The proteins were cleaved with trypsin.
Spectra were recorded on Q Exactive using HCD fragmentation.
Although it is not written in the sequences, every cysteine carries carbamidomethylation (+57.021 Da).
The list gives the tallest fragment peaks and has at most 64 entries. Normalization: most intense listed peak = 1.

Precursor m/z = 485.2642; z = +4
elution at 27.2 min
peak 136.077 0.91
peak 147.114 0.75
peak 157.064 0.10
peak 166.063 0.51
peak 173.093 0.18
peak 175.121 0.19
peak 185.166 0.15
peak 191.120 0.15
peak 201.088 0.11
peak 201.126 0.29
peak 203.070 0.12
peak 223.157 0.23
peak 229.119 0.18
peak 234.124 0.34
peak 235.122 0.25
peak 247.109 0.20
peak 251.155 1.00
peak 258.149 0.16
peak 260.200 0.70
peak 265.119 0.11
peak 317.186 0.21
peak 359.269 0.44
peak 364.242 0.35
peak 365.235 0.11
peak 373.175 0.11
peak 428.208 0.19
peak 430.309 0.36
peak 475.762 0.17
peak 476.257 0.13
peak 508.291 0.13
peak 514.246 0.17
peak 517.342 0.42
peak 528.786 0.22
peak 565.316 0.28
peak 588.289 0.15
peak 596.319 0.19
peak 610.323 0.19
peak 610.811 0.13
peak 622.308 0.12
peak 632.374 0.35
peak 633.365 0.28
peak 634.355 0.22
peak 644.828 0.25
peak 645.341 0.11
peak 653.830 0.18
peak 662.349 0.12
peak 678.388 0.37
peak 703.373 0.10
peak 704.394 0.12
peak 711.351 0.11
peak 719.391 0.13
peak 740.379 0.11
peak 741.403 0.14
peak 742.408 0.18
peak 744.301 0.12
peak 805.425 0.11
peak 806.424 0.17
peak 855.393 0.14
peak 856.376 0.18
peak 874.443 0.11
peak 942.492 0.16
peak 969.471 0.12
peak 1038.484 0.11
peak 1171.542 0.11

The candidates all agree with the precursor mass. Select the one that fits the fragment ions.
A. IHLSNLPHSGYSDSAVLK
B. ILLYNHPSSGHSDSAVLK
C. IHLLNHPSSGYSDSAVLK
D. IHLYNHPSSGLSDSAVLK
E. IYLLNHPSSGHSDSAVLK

The answer is IHLSNLPHSGYSDSAVLK, option A. b and y ion matches: 14 for A, 10 for B, 12 for C, 11 for D and 10 for E.

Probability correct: 99%
Fragment matches:
ion	m/z
Imm-Y	136.08
y1	147.11
int. LS	201.13
int. SD	203.07
a2	223.16
int. PH	235.12
b2	251.16
int. SAV	258.15
y2	260.20
y3	359.27
b3	364.24
int. DSAV	373.18
y4	430.31
y5	517.34
b10(2+)	528.79
b5	565.32
b11(2+)	610.32
y12-NH3(2+)	622.31
y6	632.37
b12-H2O(2+)	644.83
b12(2+)	653.83
b6	678.39
b13(2+)	711.35
y7	719.39